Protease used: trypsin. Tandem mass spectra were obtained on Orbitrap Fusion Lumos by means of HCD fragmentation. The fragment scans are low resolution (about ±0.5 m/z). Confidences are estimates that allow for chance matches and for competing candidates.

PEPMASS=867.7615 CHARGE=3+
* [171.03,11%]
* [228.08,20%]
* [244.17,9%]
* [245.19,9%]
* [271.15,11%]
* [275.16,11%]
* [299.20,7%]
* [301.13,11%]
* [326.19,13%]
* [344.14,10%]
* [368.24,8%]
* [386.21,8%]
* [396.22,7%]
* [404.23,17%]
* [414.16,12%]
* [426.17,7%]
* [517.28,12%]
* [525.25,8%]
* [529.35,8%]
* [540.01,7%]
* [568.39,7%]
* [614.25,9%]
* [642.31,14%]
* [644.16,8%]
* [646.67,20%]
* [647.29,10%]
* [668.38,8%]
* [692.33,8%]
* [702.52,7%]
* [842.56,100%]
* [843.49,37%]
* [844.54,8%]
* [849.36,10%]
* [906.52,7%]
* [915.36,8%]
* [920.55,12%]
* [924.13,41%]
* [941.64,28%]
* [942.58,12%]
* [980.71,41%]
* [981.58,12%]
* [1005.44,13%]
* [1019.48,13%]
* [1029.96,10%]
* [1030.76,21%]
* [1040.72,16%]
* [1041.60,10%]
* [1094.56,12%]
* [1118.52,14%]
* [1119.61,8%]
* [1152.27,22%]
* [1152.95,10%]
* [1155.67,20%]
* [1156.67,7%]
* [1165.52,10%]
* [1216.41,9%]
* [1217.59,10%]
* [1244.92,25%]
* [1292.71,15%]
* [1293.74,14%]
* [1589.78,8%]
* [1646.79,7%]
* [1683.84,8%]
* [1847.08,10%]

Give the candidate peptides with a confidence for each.
LGGADEVIYFDEHDVVPVEIEGAK
Match probability: 99%
Other contenders: none

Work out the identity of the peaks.
| m/z | ion |
|---|---|
| 275.16 | y(3) |
| 404.23 | y(4) |
| 517.28 | y(5) |
| 941.64 | y(9) |
| 1040.72 | y(10) |
| 1155.67 | y(11) |
| 1292.71 | y(12) |
| 647.29 | y(12)^2+ |
| 1683.84 | y(15) |
| 1847.08 | y(16) |
| 924.13 | y(16)^2+ |
| 980.71 | y(17)^2+ |
| 1029.96 | y(18)^2+ |
| 1094.56 | y(19)^2+ |
| 1152.27 | y(20)^2+ |
| 1216.41 | y(22)^2+ |
| 1244.92 | y(23)^2+ |
| 171.03 | b(2) |
| 228.08 | b(3) |
| 299.20 | b(4) |
| 414.16 | b(5) |
| 642.31 | b(7) |
| 702.52 | y(13)-H2O^2+ |
| 396.22 | b(5)-H2O |
| 525.25 | b(6)-H2O |
| 271.15 | a(4) |
| 614.25 | a(7) |
| 386.21 | y(4)-H2O or a(5) |
| 842.56 | y(8) or y(15)^2+ |
| 942.58 | y(9) 13C |
| 1041.60 | y(10) 13C |
| 1156.67 | y(11) 13C |
| 1293.74 | y(12) 13C |

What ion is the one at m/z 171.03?
m/z 171.03, ion b(2), the first 2 residues (LG), charge 1+.